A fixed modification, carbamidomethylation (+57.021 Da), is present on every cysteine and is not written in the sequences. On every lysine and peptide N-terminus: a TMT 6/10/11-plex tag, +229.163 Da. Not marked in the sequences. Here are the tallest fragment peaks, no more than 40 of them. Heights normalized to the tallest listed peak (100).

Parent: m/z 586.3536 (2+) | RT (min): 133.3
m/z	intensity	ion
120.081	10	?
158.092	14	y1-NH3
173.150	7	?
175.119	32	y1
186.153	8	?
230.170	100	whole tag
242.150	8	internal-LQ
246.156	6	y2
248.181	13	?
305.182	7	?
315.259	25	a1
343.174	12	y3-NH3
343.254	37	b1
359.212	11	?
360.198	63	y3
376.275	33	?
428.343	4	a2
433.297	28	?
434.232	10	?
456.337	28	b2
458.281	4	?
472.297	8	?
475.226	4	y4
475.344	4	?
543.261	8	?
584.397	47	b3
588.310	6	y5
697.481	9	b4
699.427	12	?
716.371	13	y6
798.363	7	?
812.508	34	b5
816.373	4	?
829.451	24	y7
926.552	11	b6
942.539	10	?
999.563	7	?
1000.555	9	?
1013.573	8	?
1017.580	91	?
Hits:
- LLQIDNAR [70%]
- ILQIDNAR [30%]
The sequence fits with Ile and with Leu.

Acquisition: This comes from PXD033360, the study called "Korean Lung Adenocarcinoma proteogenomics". Organism(s): Homo sapiens. Experimental condition: material: lung tissue; clinical group: never-smoker lung adenocarcinoma without EGFR or ALK alteration; extract: tryptic peptides, high-pH reversed-phase fraction, global proteome; fraction: 10. The digesting enzyme was trypsin. Instrument used: Q Exactive. Fragmentation used: HCD.